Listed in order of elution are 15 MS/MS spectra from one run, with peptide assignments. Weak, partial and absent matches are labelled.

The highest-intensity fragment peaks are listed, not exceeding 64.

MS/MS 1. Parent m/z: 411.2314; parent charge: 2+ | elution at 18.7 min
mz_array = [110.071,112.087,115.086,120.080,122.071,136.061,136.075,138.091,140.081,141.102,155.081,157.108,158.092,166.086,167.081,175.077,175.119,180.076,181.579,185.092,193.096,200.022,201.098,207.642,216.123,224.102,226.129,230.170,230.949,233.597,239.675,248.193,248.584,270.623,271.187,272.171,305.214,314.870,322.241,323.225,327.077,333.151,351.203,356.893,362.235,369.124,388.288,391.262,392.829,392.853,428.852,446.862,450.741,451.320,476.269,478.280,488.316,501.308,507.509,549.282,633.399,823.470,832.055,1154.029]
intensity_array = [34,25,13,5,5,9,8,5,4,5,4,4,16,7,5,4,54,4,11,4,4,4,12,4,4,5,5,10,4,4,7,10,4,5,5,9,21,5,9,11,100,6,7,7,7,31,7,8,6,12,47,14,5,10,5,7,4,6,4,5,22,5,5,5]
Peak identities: 175.119 -> y1 | 362.235 -> b1 | 476.269 -> b3 | 157.108 -> y1-H2O | 158.092 -> y1-NH3 | 391.262 -> a2 | 112.087 -> imm(R-NH3) | 305.214 -> cleaved tag
Sequence: (+304.21)-GGGGGGR
Estimated confidence: 0.80
Runners-up: something else (0.20)

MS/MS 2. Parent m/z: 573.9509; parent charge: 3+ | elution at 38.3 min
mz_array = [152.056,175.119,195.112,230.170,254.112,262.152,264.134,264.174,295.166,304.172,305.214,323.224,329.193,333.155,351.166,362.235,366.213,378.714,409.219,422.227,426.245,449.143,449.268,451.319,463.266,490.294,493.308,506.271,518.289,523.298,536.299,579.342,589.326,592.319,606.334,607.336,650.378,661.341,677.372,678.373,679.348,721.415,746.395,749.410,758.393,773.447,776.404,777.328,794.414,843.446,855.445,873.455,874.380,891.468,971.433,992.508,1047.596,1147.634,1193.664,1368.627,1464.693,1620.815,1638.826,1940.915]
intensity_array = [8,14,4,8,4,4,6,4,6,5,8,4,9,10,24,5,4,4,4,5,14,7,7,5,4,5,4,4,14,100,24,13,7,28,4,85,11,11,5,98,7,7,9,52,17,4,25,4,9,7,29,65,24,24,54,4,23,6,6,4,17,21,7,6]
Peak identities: 175.119 -> y1 | 329.193 -> y3 | 426.245 -> y4 | 523.298 -> y5 | 262.152 -> y5²⁺ | 777.328 -> y7 | 874.380 -> y8 | 971.433 -> y9 | 362.235 -> b1 | 449.268 -> b2 | 536.299 -> b3 | 607.336 -> b4 | 678.373 -> b5 | 749.410 -> b6 | 409.219 -> y4-NH3 | 506.271 -> y5-NH3 | 592.319 -> y6-H3PO4 | 679.348 -> y7-H3PO4 | 776.404 -> y8-H3PO4 | 873.455 -> y9-H3PO4 | 518.289 -> b3-H2O | 589.326 -> b4-H2O | 579.342 -> a4 | 650.378 -> a5 | 721.415 -> a6 | 195.112 -> int. PP | 449.143 -> int. PPSS(+79.97) | 305.214 -> cleaved tag
Sequence: (+304.21)-GSSAAAPPSS(+79.97)PPPGR
Estimated confidence: 0.98
Modifications: a TMTpro tag on the N-terminus and phosphorylation on S10; Theoretical neutral mass: 1718.8314 Da; Backbone bonds with an ion: 12 of 14; Species: Mus musculus

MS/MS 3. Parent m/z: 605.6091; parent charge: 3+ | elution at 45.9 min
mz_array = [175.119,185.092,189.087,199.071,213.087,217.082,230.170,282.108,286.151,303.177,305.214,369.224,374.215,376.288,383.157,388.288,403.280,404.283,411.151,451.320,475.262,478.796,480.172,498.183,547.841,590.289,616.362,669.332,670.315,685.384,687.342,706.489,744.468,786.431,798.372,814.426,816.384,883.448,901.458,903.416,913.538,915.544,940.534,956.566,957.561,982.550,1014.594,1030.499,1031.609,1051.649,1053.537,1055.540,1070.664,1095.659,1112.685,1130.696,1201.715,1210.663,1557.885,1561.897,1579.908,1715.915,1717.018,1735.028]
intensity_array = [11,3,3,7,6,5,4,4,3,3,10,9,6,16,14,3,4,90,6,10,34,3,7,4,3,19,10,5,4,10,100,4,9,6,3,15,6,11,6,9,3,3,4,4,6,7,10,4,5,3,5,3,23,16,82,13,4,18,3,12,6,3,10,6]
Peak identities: 175.119 -> y1 | 303.177 -> y2 | 374.215 -> y3 | 475.262 -> y4 | 590.289 -> y5 | 687.342 -> y6 | 816.384 -> y7 | 903.416 -> y8 | 404.283 -> b1 | 616.362 -> b3 | 286.151 -> y2-NH3 | 669.332 -> y6-H2O | 670.315 -> y6-NH3 | 798.372 -> y7-H2O | 685.384 -> b4-H3PO4 | 814.426 -> b5-H3PO4 | 901.458 -> b6-H3PO4 | 1030.499 -> b7-H3PO4 | 376.288 -> a1 | 185.092 -> int. PD-CO | 189.087 -> int. ES-CO | 199.071 -> int. ES-H2O | 213.087 -> int. PD | 217.082 -> int. ES | 305.214 -> cleaved tag
Sequence: (+304.21)-VPDS(+79.97)ESEPDTAQR
Estimated confidence: 0.95
Modifications: a TMTpro tag on the N-terminus and phosphorylation on S4; Theoretical neutral mass: 1813.8056 Da; Backbone bonds with an ion: 10 of 12; Species: Mus musculus

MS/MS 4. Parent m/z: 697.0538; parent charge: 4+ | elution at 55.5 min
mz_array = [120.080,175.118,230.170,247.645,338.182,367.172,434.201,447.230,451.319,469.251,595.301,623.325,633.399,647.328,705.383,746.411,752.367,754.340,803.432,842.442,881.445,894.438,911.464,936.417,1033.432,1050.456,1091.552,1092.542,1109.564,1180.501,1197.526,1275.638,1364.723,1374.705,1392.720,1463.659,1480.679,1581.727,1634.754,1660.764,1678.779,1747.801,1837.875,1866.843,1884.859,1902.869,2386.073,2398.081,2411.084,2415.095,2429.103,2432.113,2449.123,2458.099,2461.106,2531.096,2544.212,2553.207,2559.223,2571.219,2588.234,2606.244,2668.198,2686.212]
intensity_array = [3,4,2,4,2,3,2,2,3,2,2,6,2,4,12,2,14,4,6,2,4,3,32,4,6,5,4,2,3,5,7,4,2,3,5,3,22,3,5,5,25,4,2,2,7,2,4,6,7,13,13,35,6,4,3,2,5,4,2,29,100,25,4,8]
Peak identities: 175.118 -> y1 | 338.182 -> y2 | 247.645 -> y3²⁺ | 623.325 -> y4 | 752.367 -> y5 | 434.201 -> y6²⁺ | 705.383 -> b3 | 842.442 -> b4 | 936.417 -> y7-H3PO4 | 1050.456 -> y8-H3PO4 | 1197.526 -> y9-H3PO4 | 1480.679 -> y12-H3PO4 | 1581.727 -> y13-H3PO4 | 1678.779 -> y14-H3PO4 | 911.464 -> b5-H3PO4 | 1109.564 -> b7-H3PO4 | 647.328 -> b9-H3PO4²⁺ | 1392.720 -> b10-H3PO4 | 120.080 -> imm(F)
Sequence: (+304.21)-ERDHS(+79.97)PTPSVFNS(+79.97)DEERYR
Estimated confidence: 0.98
Modifications: a TMTpro tag on the N-terminus, phosphorylation on S5 and phosphorylation on S13; Theoretical neutral mass: 2784.1867 Da; Backbone bonds with an ion: 8 of 18; Species: Mus musculus

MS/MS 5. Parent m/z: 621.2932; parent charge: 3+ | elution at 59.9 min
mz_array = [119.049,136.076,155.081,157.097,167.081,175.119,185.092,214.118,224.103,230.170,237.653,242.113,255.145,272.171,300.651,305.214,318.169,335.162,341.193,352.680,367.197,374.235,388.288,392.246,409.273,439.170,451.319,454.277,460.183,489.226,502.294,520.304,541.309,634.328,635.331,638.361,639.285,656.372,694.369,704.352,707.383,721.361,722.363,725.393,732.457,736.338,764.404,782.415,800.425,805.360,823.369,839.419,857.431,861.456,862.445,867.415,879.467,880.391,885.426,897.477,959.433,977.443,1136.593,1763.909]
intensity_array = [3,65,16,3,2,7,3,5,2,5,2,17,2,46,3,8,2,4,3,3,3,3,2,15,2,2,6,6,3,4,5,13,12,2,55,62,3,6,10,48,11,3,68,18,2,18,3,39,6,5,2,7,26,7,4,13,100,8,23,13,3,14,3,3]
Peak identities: 175.119 -> y1 | 272.171 -> y2 | 439.170 -> y3 | 639.285 -> y5 | 736.338 -> y6 | 823.369 -> y7 | 880.391 -> y8 | 977.443 -> y9 | 489.226 -> y9²⁺ | 392.246 -> b1 | 520.304 -> b2 | 635.331 -> b3 | 722.363 -> b4 | 885.426 -> b5 | 255.145 -> y2-NH3 | 341.193 -> y3-H3PO4 | 454.277 -> y4-H3PO4 | 541.309 -> y5-H3PO4 | 638.361 -> y6-H3PO4 | 725.393 -> y7-H3PO4 | 805.360 -> y7-H2O | 782.415 -> y8-H3PO4 | 879.467 -> y9-H3PO4 | 959.433 -> y9-H2O | 502.294 -> b2-H2O | 704.352 -> b4-H2O | 867.415 -> b5-H2O | 694.369 -> a4 | 857.431 -> a5 | 155.081 -> int. PG | 157.097 -> int. SP-CO | 167.081 -> int. SP-H2O | 185.092 -> int. SP | 224.103 -> int. PGS-H2O | 242.113 -> int. PGS | 136.076 -> imm(Y) | 305.214 -> cleaved tag
Sequence: (+304.21)-SQDSYPGSPSLS(+79.97)PR
Estimated confidence: 0.99
Modifications: a TMTpro tag on the N-terminus and phosphorylation on S12; Theoretical neutral mass: 1860.8580 Da; Backbone bonds with an ion: 12 of 13; Species: Mus musculus

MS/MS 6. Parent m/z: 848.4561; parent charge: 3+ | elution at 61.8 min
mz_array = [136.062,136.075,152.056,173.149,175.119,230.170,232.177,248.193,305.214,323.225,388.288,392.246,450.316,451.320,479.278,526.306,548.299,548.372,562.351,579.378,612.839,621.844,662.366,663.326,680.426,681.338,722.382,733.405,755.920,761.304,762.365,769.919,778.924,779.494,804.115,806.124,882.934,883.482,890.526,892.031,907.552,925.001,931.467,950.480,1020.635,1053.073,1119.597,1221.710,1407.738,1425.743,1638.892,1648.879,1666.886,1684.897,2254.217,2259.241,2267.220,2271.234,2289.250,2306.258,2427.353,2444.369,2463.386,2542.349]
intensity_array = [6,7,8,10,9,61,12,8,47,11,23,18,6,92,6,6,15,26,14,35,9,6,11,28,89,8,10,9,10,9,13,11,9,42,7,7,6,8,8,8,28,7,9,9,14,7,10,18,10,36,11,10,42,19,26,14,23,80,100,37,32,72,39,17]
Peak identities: 451.320 -> y1 | 579.378 -> y2 | 680.426 -> y3 | 779.494 -> y4 | 907.552 -> y5 | 1020.635 -> y6 | 1221.710 -> y8 | 892.031 -> y10²⁺ | 392.246 -> b1 | 479.278 -> b2 | 761.304 -> b4 | 762.365 -> b8²⁺ | 882.934 -> b10²⁺ | 562.351 -> y2-NH3 | 890.526 -> y5-NH3 | 548.299 -> b3-H3PO4 | 663.326 -> b4-H3PO4 | 612.839 -> b6-H3PO4²⁺ | 1425.743 -> b8-H3PO4 | 769.919 -> b9-H3PO4²⁺ | 1666.886 -> b10-H3PO4 | 883.482 -> b11-H3PO4²⁺ | 305.214 -> cleaved tag
Sequence: (+304.21)-SSS(+79.97)DK(+304.21)ESNLQVTQK(+304.21)
Estimated confidence: 0.90
Runners-up: (+304.21)-SS(+79.97)SDK(+304.21)ESNLQVTQK(+304.21) (0.05)
Modifications: a TMTpro tag on the N-terminus, phosphorylation on S3, a TMTpro tag on K5 and a TMTpro tag on K14; Theoretical neutral mass: 2542.3461 Da; Backbone bonds with an ion: 10 of 13; Species: Mus musculus

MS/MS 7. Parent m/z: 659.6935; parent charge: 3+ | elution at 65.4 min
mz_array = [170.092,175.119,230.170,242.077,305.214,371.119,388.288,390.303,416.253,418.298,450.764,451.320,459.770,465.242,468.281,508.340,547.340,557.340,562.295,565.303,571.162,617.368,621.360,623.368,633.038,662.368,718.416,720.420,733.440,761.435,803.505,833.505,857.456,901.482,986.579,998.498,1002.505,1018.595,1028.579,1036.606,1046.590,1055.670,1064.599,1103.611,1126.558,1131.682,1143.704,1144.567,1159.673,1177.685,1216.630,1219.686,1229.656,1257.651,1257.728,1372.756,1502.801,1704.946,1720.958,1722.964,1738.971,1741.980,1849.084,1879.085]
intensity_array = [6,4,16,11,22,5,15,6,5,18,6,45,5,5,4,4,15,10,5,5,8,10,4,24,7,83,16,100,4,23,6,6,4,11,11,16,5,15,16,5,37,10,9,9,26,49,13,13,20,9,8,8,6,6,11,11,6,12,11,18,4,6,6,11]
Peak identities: 451.320 -> y1 | 623.368 -> y3 | 720.420 -> y4 | 833.505 -> y5 | 465.242 -> b5²⁺ | 1144.567 -> b7 | 1257.651 -> b8 | 617.368 -> b3-H3PO4 | 718.416 -> b4-H3PO4 | 416.253 -> b5-H3PO4²⁺ | 998.498 -> b6-H2O | 459.770 -> b6-H3PO4²⁺ | 1046.590 -> b7-H3PO4 | 1126.558 -> b7-H2O | 1159.673 -> b8-H3PO4 | 1229.656 -> a8 | 305.214 -> cleaved tag
Sequence: (+304.21)-RSS(+79.97)TLSQLPGDK(+304.21)
Estimated confidence: 0.45
Runners-up: (+304.21)-RSST(+79.97)LSQLPGDK(+304.21) (0.30); (+304.21)-RS(+79.97)STLSQLPGDK(+304.21) (0.20)
Species: Mus musculus

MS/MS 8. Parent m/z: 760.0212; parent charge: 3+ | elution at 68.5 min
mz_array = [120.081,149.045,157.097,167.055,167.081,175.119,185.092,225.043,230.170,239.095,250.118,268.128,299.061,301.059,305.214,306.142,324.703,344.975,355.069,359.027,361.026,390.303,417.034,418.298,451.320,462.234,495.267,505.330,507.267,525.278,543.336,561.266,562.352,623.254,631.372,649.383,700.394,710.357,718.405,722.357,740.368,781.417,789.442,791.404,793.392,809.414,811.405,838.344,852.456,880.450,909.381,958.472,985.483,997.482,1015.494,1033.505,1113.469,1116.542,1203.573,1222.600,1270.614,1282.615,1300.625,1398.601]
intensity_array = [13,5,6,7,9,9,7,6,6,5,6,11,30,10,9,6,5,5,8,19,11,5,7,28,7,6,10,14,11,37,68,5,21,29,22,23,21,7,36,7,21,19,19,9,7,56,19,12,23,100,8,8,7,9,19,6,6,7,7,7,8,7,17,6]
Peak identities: 175.119 -> y1 | 623.254 -> y5 | 838.344 -> y7 | 909.381 -> y8 | 1113.469 -> y10 | 1398.601 -> y13 | 418.298 -> b1 | 505.330 -> b2 | 562.352 -> b3 | 649.383 -> b4 | 809.414 -> b5 | 880.450 -> b6 | 1222.600 -> b10 | 525.278 -> y5-H3PO4 | 740.368 -> y7-H3PO4 | 811.405 -> y8-H3PO4 | 958.472 -> y9-H3PO4 | 1015.494 -> y10-H3PO4 | 1116.542 -> y11-H3PO4 | 1203.573 -> y12-H3PO4 | 1300.625 -> y13-H3PO4 | 631.372 -> b4-H2O | 791.404 -> b5-H2O | 390.303 -> a1 | 781.417 -> a5 | 852.456 -> a6 | 157.097 -> int. PS-CO | 167.081 -> int. PS-H2O | 185.092 -> int. PS | 306.142 -> int. TGF | 561.266 -> int. PSTGFA | 120.081 -> imm(F) | 305.214 -> cleaved tag
Sequence: (+304.21)-LSGSC(+57.02)APSTGFASQPSS(+79.97)PR
Estimated confidence: 0.75
Runners-up: (+304.21)-LSGSC(+57.02)APSTGFASQPS(+79.97)SPR (0.25)
Species: Mus musculus

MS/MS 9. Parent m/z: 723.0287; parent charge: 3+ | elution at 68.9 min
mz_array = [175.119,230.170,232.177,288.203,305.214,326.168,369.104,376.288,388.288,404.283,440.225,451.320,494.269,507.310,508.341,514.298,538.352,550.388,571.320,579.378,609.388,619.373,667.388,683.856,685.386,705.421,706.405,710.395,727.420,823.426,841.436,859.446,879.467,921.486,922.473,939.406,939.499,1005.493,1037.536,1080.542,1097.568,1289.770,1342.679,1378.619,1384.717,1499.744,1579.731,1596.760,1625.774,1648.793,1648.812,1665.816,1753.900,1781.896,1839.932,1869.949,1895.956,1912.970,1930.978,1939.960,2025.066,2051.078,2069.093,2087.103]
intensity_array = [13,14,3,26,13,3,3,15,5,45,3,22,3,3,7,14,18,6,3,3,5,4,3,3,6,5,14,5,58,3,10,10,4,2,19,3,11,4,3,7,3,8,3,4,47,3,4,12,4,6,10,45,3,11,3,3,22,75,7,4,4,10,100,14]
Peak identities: 175.119 -> y1 | 288.203 -> y2 | 514.298 -> y4 | 727.420 -> y6 | 939.499 -> y8 | 1097.568 -> y10 | 1384.717 -> y13 | 1499.744 -> y14 | 404.283 -> b1 | 710.395 -> y6-NH3 | 921.486 -> y8-H2O | 922.473 -> y8-NH3 | 1080.542 -> y10-NH3 | 683.856 -> y13-H2O²⁺ | 1665.816 -> y16-H3PO4 | 685.386 -> b4-H3PO4 | 859.446 -> b6-H3PO4 | 939.406 -> b6-H2O | 1342.679 -> b11-H3PO4 | 1781.896 -> b15-H3PO4 | 376.288 -> a1 | 440.225 -> int. GRPE | 305.214 -> cleaved tag
Sequence: (+304.21)-VPS(+79.97)DSSLGTPDGRPELR
Estimated confidence: 0.75
Runners-up: (+304.21)-VPSDS(+79.97)SLGTPDGRPELR (0.15); (+304.21)-VPSDSS(+79.97)LGTPDGRPELR (0.05)
Species: Mus musculus

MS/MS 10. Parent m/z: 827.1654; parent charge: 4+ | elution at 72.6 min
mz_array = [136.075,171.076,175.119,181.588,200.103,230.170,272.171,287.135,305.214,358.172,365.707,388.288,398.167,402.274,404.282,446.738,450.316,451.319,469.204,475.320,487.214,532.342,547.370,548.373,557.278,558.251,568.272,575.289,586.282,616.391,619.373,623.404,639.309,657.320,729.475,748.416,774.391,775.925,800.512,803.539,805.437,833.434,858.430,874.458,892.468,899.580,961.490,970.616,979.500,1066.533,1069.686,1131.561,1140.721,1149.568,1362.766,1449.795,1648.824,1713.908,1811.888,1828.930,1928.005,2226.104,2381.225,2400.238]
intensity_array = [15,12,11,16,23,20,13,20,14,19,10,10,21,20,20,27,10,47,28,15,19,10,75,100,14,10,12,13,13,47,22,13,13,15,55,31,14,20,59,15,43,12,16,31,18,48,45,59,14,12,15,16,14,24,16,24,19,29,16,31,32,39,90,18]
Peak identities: 451.319 -> y1 | 803.539 -> y4 | 402.274 -> y4²⁺ | 774.391 -> y12²⁺ | 1648.824 -> y13 | 1811.888 -> y14 | 404.282 -> b1 | 475.320 -> b2 | 532.342 -> b3 | 619.373 -> b4 | 748.416 -> b5 | 805.437 -> b6 | 892.468 -> b7 | 979.500 -> b8 | 1066.533 -> b9 | 1362.766 -> y11-H3PO4 | 1449.795 -> y12-H3PO4 | 775.925 -> y13-H3PO4²⁺ | 1713.908 -> y14-H3PO4 | 1828.930 -> y15-H3PO4 | 1928.005 -> y16-H3PO4 | 874.458 -> b7-H2O | 961.490 -> b8-H2O | 1149.568 -> b10-H2O | 136.075 -> imm(Y) | 305.214 -> cleaved tag
Sequence: (+304.21)-VAGSEGSSSTLVDYTSTSSTGGS(+79.97)PVRK(+304.21)
Estimated confidence: 0.40
Runners-up: (+304.21)-VAGSEGSSSTLVDYTSTS(+79.97)STGGSPVRK(+304.21) (0.20); (+304.21)-VAGSEGSSSTLVDYTSTSS(+79.97)TGGSPVRK(+304.21) (0.15); (+304.21)-VAGSEGSSSTLVDYTST(+79.97)SSTGGSPVRK(+304.21) (0.10)
Species: Mus musculus

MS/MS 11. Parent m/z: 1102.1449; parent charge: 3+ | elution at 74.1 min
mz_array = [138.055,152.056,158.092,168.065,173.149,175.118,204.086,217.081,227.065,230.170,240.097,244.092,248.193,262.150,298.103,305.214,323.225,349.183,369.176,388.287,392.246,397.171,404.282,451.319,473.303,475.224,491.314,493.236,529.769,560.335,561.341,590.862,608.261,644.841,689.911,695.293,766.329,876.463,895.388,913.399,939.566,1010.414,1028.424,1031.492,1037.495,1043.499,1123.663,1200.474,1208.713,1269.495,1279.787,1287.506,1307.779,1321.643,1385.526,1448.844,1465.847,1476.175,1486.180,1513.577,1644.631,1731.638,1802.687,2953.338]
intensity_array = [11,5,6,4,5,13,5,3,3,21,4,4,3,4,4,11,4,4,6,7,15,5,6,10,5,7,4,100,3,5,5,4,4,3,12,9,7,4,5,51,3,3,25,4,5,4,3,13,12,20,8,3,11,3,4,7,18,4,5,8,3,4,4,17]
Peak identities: 175.118 -> y1 | 262.150 -> y2 | 349.183 -> y3 | 493.236 -> y5 | 608.261 -> y6 | 695.293 -> y7 | 766.329 -> y8 | 913.399 -> y9 | 1028.424 -> y10 | 1200.474 -> y12 | 392.246 -> b1 | 491.314 -> b2 | 158.092 -> y1-NH3 | 475.224 -> y5-H2O | 895.388 -> y9-H2O | 1010.414 -> y10-H2O | 1269.495 -> y13-H3PO4 | 473.303 -> b2-H2O | 560.335 -> b3-H3PO4 | 561.341 -> b5-H3PO4²⁺ | 1208.713 -> b6-H3PO4 | 644.841 -> b6-H2O²⁺ | 1307.779 -> b7-H3PO4 | 689.911 -> b8-H3PO4²⁺ | 1465.847 -> b9-H3PO4 | 217.081 -> int. ES | 244.092 -> int. GAD | 305.214 -> cleaved tag
Sequence: (+304.21)-SVS(+79.97)K(+304.21)ESVASMGADS(+79.97)GDDFASDGSSSR
Estimated confidence: 0.90
Runners-up: (+304.21)-SVS(+79.97)K(+304.21)ESVAS(+79.97)MGADSGDDFASDGSSSR (0.05)
Modifications: a TMTpro tag on the N-terminus, phosphorylation on S3, a TMTpro tag on K4 and phosphorylation on S14; Theoretical neutral mass: 3303.4137 Da; Backbone bonds with an ion: 12 of 25; Species: Mus musculus

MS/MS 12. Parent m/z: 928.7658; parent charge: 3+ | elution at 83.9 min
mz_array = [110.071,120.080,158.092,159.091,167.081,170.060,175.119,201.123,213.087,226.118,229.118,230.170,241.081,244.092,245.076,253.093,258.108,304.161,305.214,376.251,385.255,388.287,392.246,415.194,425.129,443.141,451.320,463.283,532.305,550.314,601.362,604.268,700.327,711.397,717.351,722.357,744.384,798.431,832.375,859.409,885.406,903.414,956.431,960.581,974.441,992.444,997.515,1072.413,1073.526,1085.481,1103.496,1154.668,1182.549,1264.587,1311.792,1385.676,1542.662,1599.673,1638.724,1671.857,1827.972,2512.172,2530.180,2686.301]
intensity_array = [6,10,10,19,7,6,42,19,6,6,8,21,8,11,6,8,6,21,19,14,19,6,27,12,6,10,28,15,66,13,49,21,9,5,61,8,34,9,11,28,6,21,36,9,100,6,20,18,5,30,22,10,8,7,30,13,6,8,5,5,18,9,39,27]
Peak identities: 175.119 -> y1 | 385.255 -> y3 | 376.251 -> b1 | 711.397 -> b4 | 798.431 -> b5 | 1073.526 -> b8 | 158.092 -> y1-NH3 | 997.515 -> y10-H3PO4 | 1385.676 -> y14-H3PO4 | 2512.172 -> b23-H3PO4 | 120.080 -> imm(F) | 305.214 -> cleaved tag
Sequence: (+304.21)-ATFSSMSGLDSVSDSGEGRGS(+79.97)PLR
Estimated confidence: 0.75
Runners-up: (+304.21)-ATFSSMSGLDSVSDS(+79.97)GEGRGSPLR (0.10); something else (0.15)
Species: Mus musculus

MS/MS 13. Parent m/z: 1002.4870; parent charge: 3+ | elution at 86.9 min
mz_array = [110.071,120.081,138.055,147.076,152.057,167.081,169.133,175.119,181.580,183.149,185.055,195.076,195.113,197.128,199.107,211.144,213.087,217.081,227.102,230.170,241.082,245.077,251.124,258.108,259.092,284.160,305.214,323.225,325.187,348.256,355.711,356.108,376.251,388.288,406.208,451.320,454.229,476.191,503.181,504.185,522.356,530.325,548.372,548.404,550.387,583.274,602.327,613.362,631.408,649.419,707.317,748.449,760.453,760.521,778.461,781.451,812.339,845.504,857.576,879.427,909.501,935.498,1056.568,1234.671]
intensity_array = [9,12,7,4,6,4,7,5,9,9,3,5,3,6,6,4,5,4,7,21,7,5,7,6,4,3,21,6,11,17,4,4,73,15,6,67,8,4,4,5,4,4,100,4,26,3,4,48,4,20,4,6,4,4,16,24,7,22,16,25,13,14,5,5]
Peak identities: 451.320 -> y1 | 548.372 -> y2 | 649.419 -> y3 | 778.461 -> y4 | 909.501 -> y5 | 1056.568 -> y6 | 376.251 -> b1 | 530.325 -> b3 | 879.427 -> b6 | 631.408 -> y3-H2O | 760.453 -> y4-H2O | 613.362 -> b4-H3PO4 | 781.451 -> b6-H3PO4 | 1234.671 -> b10-H3PO4 | 348.256 -> a1 | 169.133 -> int. PV-CO | 197.128 -> int. PV | 199.107 -> int. TP | 241.082 -> int. EE-H2O | 258.108 -> int. QE | 259.092 -> int. EE | 325.187 -> int. PVQ | 454.229 -> int. PVQE | 504.185 -> int. PGT(+79.97)PA | 583.274 -> int. PVQEE | 120.081 -> imm(F) | 305.214 -> cleaved tag
Sequence: (+304.21)-APGT(+79.97)PAPVQEENDSTAFMETPK(+304.21)
Estimated confidence: 0.99
Modifications: a TMTpro tag on the N-terminus, phosphorylation on T4 and a TMTpro tag on K22; Theoretical neutral mass: 3004.4386 Da; Backbone bonds with an ion: 9 of 21; Species: Mus musculus

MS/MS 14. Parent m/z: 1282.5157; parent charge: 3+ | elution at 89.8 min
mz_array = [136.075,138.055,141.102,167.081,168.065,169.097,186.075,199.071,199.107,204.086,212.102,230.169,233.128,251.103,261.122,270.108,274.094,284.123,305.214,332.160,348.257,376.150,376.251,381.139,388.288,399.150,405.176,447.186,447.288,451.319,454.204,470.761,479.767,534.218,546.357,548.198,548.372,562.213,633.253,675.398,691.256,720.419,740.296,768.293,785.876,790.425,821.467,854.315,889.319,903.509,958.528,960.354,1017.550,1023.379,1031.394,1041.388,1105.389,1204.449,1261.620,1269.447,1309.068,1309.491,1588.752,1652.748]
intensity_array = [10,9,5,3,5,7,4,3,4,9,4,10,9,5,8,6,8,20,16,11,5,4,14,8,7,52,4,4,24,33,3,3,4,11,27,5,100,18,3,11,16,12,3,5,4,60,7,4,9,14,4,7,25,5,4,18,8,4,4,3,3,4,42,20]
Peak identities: 451.319 -> y1 | 548.372 -> y2 | 720.419 -> y4 | 821.467 -> y5 | 958.528 -> y6 | 479.767 -> y6²⁺ | 1652.748 -> y12 | 691.256 -> b6 | 854.315 -> b7 | 470.761 -> y6-H2O²⁺ | 1588.752 -> y12-CH4SO | 270.108 -> int. PGD | 284.123 -> int. PAD | 332.160 -> int. YPA | 376.150 -> int. YDP | 399.150 -> int. PADD | 447.186 -> int. YPAD | 548.198 -> int. PGDYD | 562.213 -> int. PADDY | 136.075 -> imm(Y) | 305.214 -> cleaved tag
Sequence: (+42.01)-SYPADDYES(+79.97)EAAYDPYAYPGDYDM(+15.99)HTGDPK(+304.21)
Estimated confidence: 0.35
Runners-up: (+42.01)-SYPADDYESEAAYDPYAY(+79.97)PGDYDM(+15.99)HTGDPK(+304.21) (0.20); (+42.01)-SYPADDYESEAAY(+79.97)DPYAYPGDYDM(+15.99)HTGDPK(+304.21) (0.15); (+42.01)-SYPADDYESEAAYDPY(+79.97)AYPGDYDM(+15.99)HTGDPK(+304.21) (0.15)
Species: Mus musculus

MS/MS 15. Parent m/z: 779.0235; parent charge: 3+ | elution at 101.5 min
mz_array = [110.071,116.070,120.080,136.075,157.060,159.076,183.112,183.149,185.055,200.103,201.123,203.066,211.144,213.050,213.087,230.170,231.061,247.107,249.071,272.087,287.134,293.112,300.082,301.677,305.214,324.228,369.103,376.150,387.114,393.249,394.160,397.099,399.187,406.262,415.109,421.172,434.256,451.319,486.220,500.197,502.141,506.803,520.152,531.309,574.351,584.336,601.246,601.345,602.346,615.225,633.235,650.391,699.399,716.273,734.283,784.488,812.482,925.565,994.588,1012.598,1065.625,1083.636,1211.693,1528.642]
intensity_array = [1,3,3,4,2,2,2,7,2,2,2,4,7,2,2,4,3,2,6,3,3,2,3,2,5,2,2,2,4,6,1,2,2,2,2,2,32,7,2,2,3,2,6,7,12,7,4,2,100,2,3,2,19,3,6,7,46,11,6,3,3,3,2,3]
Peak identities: 249.071 -> y2 | 434.256 -> b1 | 531.309 -> b2 | 602.346 -> b3 | 699.399 -> b4 | 812.482 -> b5 | 925.565 -> b6 | 1012.598 -> b7 | 1083.636 -> b8 | 1211.693 -> b9 | 231.061 -> y2-H2O | 520.152 -> y5-H3PO4 | 633.235 -> y6-H3PO4 | 734.283 -> y7-H3PO4 | 584.336 -> b3-H2O | 994.588 -> b7-H2O | 1065.625 -> b8-H2O | 406.262 -> a1 | 574.351 -> a3 | 784.488 -> a5 | 159.076 -> int. SA | 183.112 -> int. LS-H2O | 183.149 -> int. PL-CO | 185.055 -> int. DS-H2O | 200.103 -> int. AQ | 201.123 -> int. LS | 203.066 -> int. DS | 211.144 -> int. PL | 287.134 -> int. SAQ | 293.112 -> int. YE | 324.228 -> int. PLL | 376.150 -> int. YET-H2O | 394.160 -> int. YET | 421.172 -> int. QYE | 136.075 -> imm(Y) | 305.214 -> cleaved tag
Sequence: (+304.21)-EPAPLLSAQYETLS(+79.97)DSDD
Estimated confidence: 0.55
Runners-up: (+304.21)-EPAPLLSAQYETLSDS(+79.97)DD (0.35); (+304.21)-EPAPLLSAQYET(+79.97)LSDSDD (0.05)
Species: Mus musculus

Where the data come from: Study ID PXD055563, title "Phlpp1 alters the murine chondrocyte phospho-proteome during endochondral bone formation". Sample from Mus musculus. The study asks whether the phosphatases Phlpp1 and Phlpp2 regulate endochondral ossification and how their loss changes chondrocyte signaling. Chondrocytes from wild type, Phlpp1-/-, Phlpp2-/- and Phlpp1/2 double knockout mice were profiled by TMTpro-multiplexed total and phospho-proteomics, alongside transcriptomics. Experimental condition: material: chondrocytes; extract: phosphopeptide enriched (Fe-NTA); fraction: 12. Protease used: trypsin. Spectrometer: Orbitrap Fusion Lumos.